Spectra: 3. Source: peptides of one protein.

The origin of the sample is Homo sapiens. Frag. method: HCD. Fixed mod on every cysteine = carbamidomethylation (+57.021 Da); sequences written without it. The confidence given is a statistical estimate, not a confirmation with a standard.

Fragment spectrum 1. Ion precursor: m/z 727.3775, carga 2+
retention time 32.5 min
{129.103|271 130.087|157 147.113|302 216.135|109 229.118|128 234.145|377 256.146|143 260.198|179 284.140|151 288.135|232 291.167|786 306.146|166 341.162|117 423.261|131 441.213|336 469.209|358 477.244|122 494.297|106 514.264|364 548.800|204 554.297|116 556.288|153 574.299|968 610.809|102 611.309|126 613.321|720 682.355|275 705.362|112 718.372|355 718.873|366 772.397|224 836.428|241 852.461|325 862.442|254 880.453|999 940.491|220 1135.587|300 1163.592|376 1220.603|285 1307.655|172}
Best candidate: VEERPAPTPWGSK, probability 0.99
Fragment annotation: 129.103 y1-H2O; 130.087 y1-NH3; 147.113 y1; 216.135 y2-H2O; 229.118 b2; 234.145 y2; 256.146 internal PW-CO; 284.140 internal PW; 291.167 y3; 341.162 internal PWG; 477.244 y4; 514.264 b4; 548.800 y10²⁺; 556.288 y5-H2O; 574.299 y5; 610.809 b11²⁺; 611.309 b5; 613.321 y11²⁺; 682.355 b6; 718.372 prec-H2O²⁺; 718.873 prec-NH3²⁺; 772.397 y7; 852.461 a8; 862.442 b8-H2O; 880.453 b8; 940.491 y9; 1135.587 a10; 1163.592 b10; 1220.603 b11; 1307.655 b12

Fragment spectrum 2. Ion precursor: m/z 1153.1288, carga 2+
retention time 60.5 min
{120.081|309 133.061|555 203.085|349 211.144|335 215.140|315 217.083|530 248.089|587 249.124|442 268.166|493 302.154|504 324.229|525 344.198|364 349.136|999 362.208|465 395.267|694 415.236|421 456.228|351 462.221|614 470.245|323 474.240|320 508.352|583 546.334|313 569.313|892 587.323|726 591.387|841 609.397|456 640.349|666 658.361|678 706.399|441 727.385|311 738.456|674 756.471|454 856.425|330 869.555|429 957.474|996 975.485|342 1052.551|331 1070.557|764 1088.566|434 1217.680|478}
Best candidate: MAVATLASETLPLLALTFITDN, probability 0.99
Fragment annotation: 120.081 imm. F; 133.061 y1; 203.085 b2; 211.144 internal LP; 215.140 internal TL; 217.083 internal SE; 248.089 y2; 249.124 internal TF; 302.154 b3; 324.229 internal LPL; 344.198 internal LTF-H2O; 349.136 y3; 362.208 internal LTF; 395.267 internal PLLA; 456.228 b5-H2O; 462.221 y4; 474.240 b5; 508.352 internal PLLAL; 569.313 b6-H2O; 587.323 b6; 609.397 internal PLLALT; 640.349 b7-H2O; 658.361 b7; 727.385 b8-H2O; 856.425 b9-H2O; 957.474 b10-H2O; 975.485 b10; 1070.557 b11-H2O; 1088.566 b11; 1217.680 y11

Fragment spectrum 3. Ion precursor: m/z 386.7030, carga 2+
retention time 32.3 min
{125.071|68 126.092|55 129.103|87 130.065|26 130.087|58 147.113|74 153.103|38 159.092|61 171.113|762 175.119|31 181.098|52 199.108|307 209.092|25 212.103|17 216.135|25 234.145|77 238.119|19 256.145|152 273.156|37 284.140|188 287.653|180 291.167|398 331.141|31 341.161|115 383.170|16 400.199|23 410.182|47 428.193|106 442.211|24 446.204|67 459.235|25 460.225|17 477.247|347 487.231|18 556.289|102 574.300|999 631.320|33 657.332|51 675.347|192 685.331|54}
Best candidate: PTPWGSK, probability 0.99
Fragment annotation: 129.103 y1-H2O; 130.087 y1-NH3; 147.113 y1; 159.092 imm. W; 171.113 a2; 181.098 b2-H2O; 199.108 b2; 216.135 y2-H2O; 234.145 y2; 256.145 internal PW-CO; 273.156 y3-H2O; 284.140 internal PW; 287.653 y5²⁺; 291.167 y3; 331.141 internal WGS; 341.161 internal PWG; 428.193 internal PWGS; 442.211 internal TPWG; 459.235 y4-H2O; 460.225 y4-NH3; 477.247 y4; 556.289 y5-H2O; 574.300 y5; 657.332 y6-H2O; 675.347 y6

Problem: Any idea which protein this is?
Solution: Actin-related protein 2/3 complex subunit 1B (ARPC1B, O15143).

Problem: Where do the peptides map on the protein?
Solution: VEERPAPTPWGSK (176-188), PTPWGSK (182-188), MAVATLASETLPLLALTFITDN (235-256).

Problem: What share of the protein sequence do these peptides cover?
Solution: Sequence coverage: 35/372 residues, 9%.